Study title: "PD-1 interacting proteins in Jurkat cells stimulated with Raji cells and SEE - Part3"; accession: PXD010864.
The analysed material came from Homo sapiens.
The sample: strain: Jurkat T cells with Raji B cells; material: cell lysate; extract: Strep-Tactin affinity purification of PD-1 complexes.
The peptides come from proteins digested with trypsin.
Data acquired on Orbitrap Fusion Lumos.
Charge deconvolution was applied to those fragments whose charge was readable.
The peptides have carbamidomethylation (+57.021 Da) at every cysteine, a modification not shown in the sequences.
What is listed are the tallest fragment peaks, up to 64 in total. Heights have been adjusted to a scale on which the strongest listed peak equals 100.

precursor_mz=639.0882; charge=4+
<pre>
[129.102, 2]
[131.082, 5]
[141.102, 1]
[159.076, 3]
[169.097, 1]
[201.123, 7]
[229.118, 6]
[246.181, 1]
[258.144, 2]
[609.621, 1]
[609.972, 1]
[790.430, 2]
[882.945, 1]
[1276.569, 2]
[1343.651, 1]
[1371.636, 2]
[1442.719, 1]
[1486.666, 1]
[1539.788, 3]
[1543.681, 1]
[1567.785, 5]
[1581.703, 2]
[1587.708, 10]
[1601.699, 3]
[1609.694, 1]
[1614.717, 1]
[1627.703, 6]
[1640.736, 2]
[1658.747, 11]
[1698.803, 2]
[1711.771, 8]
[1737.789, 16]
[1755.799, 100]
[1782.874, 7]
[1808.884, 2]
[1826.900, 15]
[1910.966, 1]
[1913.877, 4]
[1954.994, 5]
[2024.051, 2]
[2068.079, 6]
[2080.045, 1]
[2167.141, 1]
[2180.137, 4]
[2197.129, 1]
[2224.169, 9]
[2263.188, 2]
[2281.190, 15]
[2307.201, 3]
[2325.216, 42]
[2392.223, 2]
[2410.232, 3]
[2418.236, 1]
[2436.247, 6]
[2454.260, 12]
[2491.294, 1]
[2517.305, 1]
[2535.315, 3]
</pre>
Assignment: no peptide assigned
Measured neutral mass: 2552.324 Da